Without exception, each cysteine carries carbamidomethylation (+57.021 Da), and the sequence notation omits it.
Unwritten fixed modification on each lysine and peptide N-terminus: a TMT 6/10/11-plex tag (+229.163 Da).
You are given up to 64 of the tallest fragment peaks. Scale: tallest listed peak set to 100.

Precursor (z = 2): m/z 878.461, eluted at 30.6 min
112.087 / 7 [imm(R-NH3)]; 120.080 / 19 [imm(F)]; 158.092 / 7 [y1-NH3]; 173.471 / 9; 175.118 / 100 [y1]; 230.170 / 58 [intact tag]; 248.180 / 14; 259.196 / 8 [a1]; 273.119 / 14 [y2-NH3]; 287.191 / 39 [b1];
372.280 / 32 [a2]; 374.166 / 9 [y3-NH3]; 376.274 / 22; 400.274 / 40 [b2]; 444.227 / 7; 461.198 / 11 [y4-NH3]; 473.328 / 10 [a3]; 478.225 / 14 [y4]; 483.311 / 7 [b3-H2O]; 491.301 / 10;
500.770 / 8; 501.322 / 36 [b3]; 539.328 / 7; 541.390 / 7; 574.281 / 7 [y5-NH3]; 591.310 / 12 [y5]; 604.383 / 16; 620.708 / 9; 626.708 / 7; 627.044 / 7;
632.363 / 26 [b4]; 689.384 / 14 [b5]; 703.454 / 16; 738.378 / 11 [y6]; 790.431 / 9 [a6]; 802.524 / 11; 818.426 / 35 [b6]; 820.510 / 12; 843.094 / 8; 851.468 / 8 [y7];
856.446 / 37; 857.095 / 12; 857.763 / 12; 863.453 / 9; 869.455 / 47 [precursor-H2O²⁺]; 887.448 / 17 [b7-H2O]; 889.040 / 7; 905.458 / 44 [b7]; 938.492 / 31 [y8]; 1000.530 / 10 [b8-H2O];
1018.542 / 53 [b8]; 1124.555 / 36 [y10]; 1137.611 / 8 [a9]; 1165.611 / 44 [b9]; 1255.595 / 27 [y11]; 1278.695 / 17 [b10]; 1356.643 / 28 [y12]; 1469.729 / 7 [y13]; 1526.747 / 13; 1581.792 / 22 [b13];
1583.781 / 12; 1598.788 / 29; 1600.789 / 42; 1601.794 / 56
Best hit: GLTMGESLFLSTDR [secure]
Backbone bonds with an ion: 11 of 13 | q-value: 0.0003 | Species: Chaetomium thermophilum | Precursor neutral mass: 1754.907 Da

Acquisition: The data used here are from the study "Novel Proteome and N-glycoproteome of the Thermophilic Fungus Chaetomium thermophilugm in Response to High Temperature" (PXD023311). The sample was sourced from Thermochaetoides thermophila. Recorded for this sample: strain: CGMCC 3.17990; material: mycelium; medium: CCM medium; time: 3 days growth; temperature: 30, 50 and 55 °C mixed in one TMT set; fraction: 8. Protease for the digest: trypsin. Precursors were fragmented using HCD; instrument: Q Exactive Plus.